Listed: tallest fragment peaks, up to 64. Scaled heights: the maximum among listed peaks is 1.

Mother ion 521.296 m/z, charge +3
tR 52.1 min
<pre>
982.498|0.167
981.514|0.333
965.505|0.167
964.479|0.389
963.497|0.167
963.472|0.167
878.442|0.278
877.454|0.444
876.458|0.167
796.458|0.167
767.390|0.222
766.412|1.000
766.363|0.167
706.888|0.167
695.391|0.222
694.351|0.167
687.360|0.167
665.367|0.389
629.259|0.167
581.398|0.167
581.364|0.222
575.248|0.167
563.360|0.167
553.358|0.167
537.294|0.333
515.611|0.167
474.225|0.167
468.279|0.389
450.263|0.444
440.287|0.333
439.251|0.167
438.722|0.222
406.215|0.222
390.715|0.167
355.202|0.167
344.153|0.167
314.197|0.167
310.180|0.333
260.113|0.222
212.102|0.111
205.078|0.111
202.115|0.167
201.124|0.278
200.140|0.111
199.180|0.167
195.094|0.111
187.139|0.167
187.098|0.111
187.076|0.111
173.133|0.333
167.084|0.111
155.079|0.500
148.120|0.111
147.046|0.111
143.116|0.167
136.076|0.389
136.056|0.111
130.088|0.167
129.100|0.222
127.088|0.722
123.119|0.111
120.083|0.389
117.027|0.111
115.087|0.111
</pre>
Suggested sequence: GPLSLLSQTQNLYK (confident)
Mods: none
Chemical formula: C70H116N18O22
Matched intensity: 53%
Backbone bonds with an ion: 8 of 13
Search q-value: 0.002
Stretches of unproven order: G1-P2, L3-S4, S7-Q8, N11-L12, Y13-K14
What each peak is: 766.412: y6, 127.088: a2, 155.079: b2, 450.263: b5-H2O, 877.454: y7-NH3, 136.076: immonium Y, 468.279: b5, 665.367: y5, 964.479: y8-NH3, 310.180: y2, 440.287: a5, 537.294: y4, 981.514: y8, 201.124: internal LS, 581.364: b6, 695.391: y12-H2O²⁺, 130.088: y1-NH3, 355.202: b4, 515.611: parent-NH3³⁺, 563.360: b6-H2O, 796.458: b8, 876.458: y7-H2O, 963.497: y8-H2O

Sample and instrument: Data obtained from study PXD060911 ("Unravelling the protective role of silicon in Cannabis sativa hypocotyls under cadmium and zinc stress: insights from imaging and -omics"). Organism(s): Cannabis sativa. Sample details: material: hypocotyl; treatment: control. Digestion enzyme: trypsin. Mass spectrometer: TripleTOF 6600. Fragmentation method: CID.